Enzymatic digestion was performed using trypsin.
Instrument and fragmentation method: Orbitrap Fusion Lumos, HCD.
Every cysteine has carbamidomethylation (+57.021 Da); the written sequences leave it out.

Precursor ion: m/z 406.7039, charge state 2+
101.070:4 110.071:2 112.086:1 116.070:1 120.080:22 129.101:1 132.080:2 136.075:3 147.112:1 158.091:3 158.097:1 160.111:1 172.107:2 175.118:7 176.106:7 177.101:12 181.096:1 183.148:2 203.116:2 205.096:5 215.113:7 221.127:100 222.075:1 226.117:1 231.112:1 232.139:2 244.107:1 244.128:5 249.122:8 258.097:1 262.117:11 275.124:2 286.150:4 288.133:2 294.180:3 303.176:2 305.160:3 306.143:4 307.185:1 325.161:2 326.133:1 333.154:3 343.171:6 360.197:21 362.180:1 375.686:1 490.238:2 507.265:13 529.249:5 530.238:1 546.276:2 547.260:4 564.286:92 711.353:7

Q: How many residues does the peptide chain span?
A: Length: 8 residues.

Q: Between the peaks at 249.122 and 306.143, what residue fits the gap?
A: Difference 57.021, in line with glycine (G) (residue mass 57.021).

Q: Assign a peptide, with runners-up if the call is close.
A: TFGFGAGR 99%

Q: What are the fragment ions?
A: 112.086: immonium R-NH3 | 120.080: immonium F | 158.091: y1-NH3 | 175.118: y1 | 177.101: int. FG-CO | 205.096: int. FG | 215.113: y2-NH3 | 221.127: a2 | 231.112: b2-H2O | 232.139: y2 | 249.122: b2 | 262.117: int. GFG | 286.150: y3-NH3 | 288.133: b3-H2O | 303.176: y3 | 306.143: b3 | 333.154: int. GFGA | 343.171: y4-NH3 | 360.197: y4 | 490.238: y5-NH3 | 507.265: y5 | 547.260: y6-NH3 | 564.286: y6 | 711.353: y7